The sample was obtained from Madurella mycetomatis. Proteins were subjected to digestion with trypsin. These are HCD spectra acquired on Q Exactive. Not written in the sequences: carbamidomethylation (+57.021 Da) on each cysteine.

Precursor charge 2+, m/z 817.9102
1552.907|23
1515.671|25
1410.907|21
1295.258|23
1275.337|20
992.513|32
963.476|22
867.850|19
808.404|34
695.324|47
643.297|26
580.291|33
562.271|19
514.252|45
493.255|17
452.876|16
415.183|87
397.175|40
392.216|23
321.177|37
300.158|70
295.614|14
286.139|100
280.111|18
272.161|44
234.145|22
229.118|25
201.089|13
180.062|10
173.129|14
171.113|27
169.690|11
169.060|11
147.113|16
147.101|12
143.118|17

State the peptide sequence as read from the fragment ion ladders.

The neutral mass calculated from the precursor m/z 817.9102 and charge 2+ is 1633.806 Da.

y series, C-terminal end first, starting from the mass of water plus a proton (19.018):
y1 147.113: +128.095 = K
y2 234.145: +87.032 = S
y3 321.177: +87.032 = S
y4 392.216: +71.039 = A
y5 493.255: +101.039 = T
y6 580.291: +87.036 = S
y7 695.324: +115.033 = D
y8 808.404: +113.080 = L/I
y10 992.513: +184.109 = possibly A + L/I (order not shown)
From the final y ion to the full peptide (MH+): 642.30 = residues not identified by this step

From a start of one proton (1.007), the b ions read from the N-terminal end:
b 300.158: +299.151 = possibly L/I + W (order not shown)
b 415.183: +115.025 = D
b 514.252: +99.069 = V
b 643.297: +129.045 = E

Sequence with mass gaps: (299.151 Da)DVE(184.109 Da)LDSTASSK. Any L could be I.

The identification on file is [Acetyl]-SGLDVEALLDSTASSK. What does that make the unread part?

[Acetyl]-SGL weighs 299.148, for the gap of 299.151.
AL weighs 184.121, for the gap of 184.109.
Total: 1633.805 Da calculated, 1633.806 Da from the precursor.

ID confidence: 0.99
Matched peaks: {"internal GL-CO": 143.118, "y1": 147.113, "b2-H2O": 169.060, "internal GL": 171.113, "internal EA": 201.089, "internal LD": 229.118, "y2": 234.145, "a3": 272.161, "internal GLD": 286.139, "b3": 300.158, "y3": 321.177, "y4": 392.216, "b4-H2O": 397.175, "b4": 415.183, "y5": 493.255, "b5": 514.252, "y6": 580.291, "b6": 643.297, "y7": 695.324, "y8": 808.404, "y10": 992.513}